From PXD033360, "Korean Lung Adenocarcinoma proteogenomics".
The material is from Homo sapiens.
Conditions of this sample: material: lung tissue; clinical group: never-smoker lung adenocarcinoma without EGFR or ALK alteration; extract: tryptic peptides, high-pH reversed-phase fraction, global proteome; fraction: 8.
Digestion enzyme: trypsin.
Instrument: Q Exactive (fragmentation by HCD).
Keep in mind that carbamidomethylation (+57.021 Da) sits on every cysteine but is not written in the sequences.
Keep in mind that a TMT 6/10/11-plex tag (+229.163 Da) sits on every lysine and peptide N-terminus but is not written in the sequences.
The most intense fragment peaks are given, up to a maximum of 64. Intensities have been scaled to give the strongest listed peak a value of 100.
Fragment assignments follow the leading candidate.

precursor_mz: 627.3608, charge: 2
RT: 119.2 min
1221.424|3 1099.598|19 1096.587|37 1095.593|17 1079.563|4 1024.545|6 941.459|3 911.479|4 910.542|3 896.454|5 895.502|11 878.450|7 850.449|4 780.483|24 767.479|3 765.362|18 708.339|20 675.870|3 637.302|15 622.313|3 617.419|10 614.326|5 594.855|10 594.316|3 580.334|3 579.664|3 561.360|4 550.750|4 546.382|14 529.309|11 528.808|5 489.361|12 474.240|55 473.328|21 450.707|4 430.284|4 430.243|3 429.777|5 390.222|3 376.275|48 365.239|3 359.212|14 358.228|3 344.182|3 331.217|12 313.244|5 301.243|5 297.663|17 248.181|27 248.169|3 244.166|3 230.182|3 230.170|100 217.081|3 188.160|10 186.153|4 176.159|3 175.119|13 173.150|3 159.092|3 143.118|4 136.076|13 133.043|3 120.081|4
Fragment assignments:
230.170,tag ion
474.240,b2+
376.275,y1+
780.483,y5+
708.339,b4+
765.362,b5+
637.302,b3+
359.212,b1+
546.382,y3+
136.076,imm. Y
331.217,a1+
489.361,y2+
895.502,y6+
617.419,y4+
878.450,b6+
850.449,a6+
Leading candidate: EDYAGLK (near certain, 99%)
Modified residues: only the fixed ones | Theoretical neutral mass: 1252.7069 Da | Matched intensity: 54% | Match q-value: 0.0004 | Taxon: Homo sapiens | Precursor neutral mass: 1252.707 Da | Order taken from the database: none